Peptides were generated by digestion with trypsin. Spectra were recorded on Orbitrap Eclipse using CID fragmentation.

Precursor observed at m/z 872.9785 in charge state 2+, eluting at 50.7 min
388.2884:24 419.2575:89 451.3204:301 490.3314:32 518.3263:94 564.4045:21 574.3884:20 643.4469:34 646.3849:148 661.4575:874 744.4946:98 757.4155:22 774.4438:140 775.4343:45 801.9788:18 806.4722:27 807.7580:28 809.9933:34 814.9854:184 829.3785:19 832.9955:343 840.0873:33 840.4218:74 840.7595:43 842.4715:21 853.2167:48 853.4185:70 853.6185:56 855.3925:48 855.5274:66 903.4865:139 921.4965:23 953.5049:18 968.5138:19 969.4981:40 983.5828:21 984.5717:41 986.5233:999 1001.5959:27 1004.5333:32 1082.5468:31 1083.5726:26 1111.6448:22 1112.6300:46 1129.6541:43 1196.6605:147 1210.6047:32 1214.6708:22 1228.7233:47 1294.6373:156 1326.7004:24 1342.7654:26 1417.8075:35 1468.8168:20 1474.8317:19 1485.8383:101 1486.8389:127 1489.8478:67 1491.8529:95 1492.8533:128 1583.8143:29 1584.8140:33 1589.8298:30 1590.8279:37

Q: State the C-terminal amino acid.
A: That is lysine (K).

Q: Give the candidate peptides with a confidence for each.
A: {"[TMTpro]-NVQQET[Phospho]PIK[TMTpro]": "99%"}

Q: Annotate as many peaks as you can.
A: 419.2575 is b1 | 451.3204 is y1 | 490.3314 is a2 | 518.3263 is b2 | 564.4045 is y2 | 643.4469 is y3-H2O | 646.3849 is b3 | 661.4575 is y3 | 744.4946 is y4-H3PO4 | 757.4155 is b4-NH3 | 774.4438 is b4 | 842.4715 is y4 | 903.4865 is b5 | 953.5049 is y5-H2O | 986.5233 is b6-H3PO4 | 1001.5959 is y6-H3PO4 | 1082.5468 is y6-NH3 | 1083.5726 is b7-H3PO4 | 1129.6541 is y7-H3PO4 | 1196.6605 is b8-H3PO4 | 1210.6047 is y7-NH3 | 1228.7233 is y8-H3PO4 | 1294.6373 is b8 | 1326.7004 is y8

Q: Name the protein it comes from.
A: PHAX domain-containing protein, putative (PF3D7_1021900, Q8IJI4), residues 1011 to 1019.